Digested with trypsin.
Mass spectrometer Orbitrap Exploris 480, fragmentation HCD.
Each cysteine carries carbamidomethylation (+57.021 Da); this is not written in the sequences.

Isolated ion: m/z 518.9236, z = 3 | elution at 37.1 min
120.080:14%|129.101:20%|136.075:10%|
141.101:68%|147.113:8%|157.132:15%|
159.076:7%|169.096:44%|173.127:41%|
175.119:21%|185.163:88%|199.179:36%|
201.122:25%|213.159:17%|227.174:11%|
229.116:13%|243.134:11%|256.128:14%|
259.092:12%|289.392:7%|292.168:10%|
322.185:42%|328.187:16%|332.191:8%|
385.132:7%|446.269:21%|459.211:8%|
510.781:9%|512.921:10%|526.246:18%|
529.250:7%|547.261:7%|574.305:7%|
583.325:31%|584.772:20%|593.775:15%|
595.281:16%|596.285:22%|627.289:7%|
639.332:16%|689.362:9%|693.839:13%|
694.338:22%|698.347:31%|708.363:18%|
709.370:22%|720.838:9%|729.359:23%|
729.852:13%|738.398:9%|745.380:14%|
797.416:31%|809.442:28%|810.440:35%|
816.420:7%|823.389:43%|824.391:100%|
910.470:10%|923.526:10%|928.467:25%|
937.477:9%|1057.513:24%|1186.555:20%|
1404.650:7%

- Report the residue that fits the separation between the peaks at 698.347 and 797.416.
  With a residue mass of 99.068, valine (V) matches the gap of 99.069.

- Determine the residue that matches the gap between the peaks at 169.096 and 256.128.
  For a gap of 87.032, the match is serine (S), with residue mass 87.032.

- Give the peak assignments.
  175.12 -> y1, 446.27 -> y4, 583.33 -> y5, 292.17 -> y5++, 698.35 -> y6, 797.42 -> y7, 928.47 -> y8, 1057.51 -> y9, 529.25 -> y9++, 1186.56 -> y10, 593.78 -> y10++, 693.84 -> y12++, 729.36 -> y13++, 169.10 -> b2, 256.13 -> b3, 627.29 -> b6, 910.47 -> y8-H2O, 584.77 -> y10-H2O++, 720.84 -> y13-NH3++, 141.10 -> a2, 512.92 -> parent-H2O+++

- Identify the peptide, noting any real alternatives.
  PASIEEMVDHTVAR, secure

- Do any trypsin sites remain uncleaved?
  Missed sites: 0.

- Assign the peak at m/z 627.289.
  Assignment for m/z 627.289: b6, i.e. the first 6 residues (PASIEE), charge 1+.

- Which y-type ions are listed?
  y1, y4, y5, y6, y7, y8, y9, y10, y12 and y13.